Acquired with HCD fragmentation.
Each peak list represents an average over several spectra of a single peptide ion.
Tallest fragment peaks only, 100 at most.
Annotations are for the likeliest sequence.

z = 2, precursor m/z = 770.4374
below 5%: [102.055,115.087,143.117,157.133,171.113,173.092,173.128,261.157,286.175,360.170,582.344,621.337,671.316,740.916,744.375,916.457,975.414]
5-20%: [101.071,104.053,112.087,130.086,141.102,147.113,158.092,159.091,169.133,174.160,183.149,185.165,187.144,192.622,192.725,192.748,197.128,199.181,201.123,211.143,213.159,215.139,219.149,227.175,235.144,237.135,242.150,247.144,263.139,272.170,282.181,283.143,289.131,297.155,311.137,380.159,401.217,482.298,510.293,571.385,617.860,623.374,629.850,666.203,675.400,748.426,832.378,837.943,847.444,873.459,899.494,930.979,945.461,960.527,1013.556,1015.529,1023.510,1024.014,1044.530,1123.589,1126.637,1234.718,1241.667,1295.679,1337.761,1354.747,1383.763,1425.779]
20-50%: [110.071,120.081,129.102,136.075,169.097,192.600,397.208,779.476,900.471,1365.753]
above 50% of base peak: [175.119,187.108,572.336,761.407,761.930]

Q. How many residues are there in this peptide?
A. It has 14 residues.

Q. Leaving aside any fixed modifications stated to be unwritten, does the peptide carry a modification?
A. No modification to report.

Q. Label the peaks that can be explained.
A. y1 at 175.119; y10²⁺ at 572.336; y11²⁺ at 629.850; b2 at 169.097; b3 at 282.181; b4 at 397.208; b5 at 510.293; b6 at 623.374; b7 at 779.476; b11²⁺ at 582.344; b12 at 1234.718; b12²⁺ at 617.860; b13 at 1365.753; y1-NH3 at 158.092; y2-NH3 at 289.131; y3-NH3 at 360.170; y7-NH3 at 744.375; y8-H2O at 899.494; y8-NH3 at 900.471; y9-NH3 at 1013.556; y10-NH3 at 1126.637; y11-NH3 at 1241.667; y11-NH3²⁺ at 621.337; y12-NH3 at 1354.747; y13-NH3 at 1425.779; a2 at 141.102; a5 at 482.298; a13 at 1337.761; precursor-NH3²⁺ at 761.930; internal TA at 173.092; internal VT-CO at 173.128; internal SV at 187.108; internal LI-CO at 199.181; internal VT at 201.123; internal LI at 227.175; imm(M) at 104.053; imm(R-NH3) at 112.087

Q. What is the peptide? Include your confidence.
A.
#1 PALDLIRPSVTAMR [0.99]

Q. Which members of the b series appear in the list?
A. b2, b3, b4, b5, b6, b7, b11, b12 and b13.